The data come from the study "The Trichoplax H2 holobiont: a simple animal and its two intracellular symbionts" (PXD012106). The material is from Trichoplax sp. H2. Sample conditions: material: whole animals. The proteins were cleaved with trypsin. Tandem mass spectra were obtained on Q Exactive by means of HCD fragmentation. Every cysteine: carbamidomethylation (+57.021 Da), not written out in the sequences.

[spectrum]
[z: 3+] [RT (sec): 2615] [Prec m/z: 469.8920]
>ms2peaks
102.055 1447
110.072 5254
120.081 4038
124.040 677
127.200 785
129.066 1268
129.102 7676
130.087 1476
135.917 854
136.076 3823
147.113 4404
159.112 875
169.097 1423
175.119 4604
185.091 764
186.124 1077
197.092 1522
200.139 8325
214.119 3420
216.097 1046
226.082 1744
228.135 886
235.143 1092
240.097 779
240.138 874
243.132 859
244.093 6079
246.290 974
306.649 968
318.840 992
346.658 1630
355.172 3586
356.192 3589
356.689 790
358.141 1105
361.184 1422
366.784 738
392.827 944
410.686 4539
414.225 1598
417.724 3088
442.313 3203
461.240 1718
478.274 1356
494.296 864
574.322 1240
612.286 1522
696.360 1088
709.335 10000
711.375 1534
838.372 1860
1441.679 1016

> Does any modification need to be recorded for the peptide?
The answer is no.

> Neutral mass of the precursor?
A neutral mass of 1406.654 Da follows from (m/z − 1.00728) × 3.

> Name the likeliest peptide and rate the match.
VNENIEPNHGER (almost certain)

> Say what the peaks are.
{"102.055": "Imm-E", "110.072": "Imm-H", "175.119": "y(1)", "186.124": "a(2)", "197.092": "b(2)-NH3", "214.119": "b(2)", "306.649": "y(5)^2", "346.658": "y(6)-NH3^2", "355.172": "y(6)^2", "361.184": "y(3)", "410.686": "y(7)-H2O^2", "612.286": "y(5)", "709.335": "y(6)", "838.372": "y(7)"}